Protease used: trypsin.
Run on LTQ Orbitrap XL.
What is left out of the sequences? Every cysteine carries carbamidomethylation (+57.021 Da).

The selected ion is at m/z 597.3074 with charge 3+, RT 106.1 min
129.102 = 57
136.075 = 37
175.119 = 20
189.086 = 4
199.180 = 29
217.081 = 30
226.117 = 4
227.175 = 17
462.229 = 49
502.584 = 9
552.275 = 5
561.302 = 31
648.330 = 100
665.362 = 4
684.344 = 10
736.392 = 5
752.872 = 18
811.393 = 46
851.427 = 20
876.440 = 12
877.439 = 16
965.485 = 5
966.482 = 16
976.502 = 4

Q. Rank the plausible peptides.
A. ATLHELADKYSVSAER
Assignment confidence: 99%

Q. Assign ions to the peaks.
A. y6 (648.330); y4 (462.229); y7 (811.393); Y immonium (136.075); y5 (561.302); y1 (175.119); b8 (851.427); y13^2 (752.872); y12^2 (684.344); b5 (552.275); b7 (736.392); b6 (665.362)

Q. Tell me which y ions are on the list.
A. y1, y4, y5, y6, y7, y12 and y13.

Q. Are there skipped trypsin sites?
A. The chain stayed uncut after K9, which makes 1.

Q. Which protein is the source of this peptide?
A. RNA polymerase sigma factor RpoH (rpoH, Q7CCA6), residues 251 to 266.